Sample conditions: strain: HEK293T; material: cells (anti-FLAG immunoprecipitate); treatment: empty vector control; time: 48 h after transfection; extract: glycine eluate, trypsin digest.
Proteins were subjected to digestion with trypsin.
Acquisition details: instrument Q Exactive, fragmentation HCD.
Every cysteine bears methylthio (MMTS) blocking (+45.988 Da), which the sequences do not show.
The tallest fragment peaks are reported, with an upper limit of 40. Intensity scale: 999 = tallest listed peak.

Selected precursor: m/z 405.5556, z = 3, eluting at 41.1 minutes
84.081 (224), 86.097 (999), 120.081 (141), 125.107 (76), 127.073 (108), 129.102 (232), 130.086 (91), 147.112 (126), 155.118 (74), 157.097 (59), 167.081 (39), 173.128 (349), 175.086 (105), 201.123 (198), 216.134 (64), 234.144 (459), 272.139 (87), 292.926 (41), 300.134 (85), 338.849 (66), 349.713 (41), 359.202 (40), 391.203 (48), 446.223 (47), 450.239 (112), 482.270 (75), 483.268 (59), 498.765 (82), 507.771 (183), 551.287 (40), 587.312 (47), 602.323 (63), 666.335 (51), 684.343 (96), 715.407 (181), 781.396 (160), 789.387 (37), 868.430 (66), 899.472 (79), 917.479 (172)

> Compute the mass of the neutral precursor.
M = (m/z − 1.00728) × 3 = 1213.645 Da.

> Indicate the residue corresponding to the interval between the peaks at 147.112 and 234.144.
The interval measures 87.032 and matches serine (S), residue mass 87.032.

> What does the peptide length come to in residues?
10 residues in total.

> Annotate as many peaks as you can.
147.112 -> y1, 234.144 -> y2, 175.086 -> y3^2+, 446.223 -> y4, 602.323 -> y5, 715.407 -> y6, 917.479 -> y7, 507.771 -> y8^2+, 338.849 -> y8^3+, 551.287 -> y9^2+, 201.123 -> b2, 129.102 -> y1-H2O, 130.086 -> y1-NH3, 216.134 -> y2-H2O, 899.472 -> y7-H2O, 450.239 -> y7-H2O^2+, 498.765 -> y8-H2O^2+, 173.128 -> a2, 272.139 -> int(PW[Oxidation]-CO), 300.134 -> int(PW[Oxidation]), 482.270 -> int(IRPD), 781.396 -> int(PW[Oxidation]IRPD), 84.081 -> immonium K-NH3, 86.097 -> immonium L/I

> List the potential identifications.
LSPW[Oxidation]IRPDSK
Assignment confidence: 0.90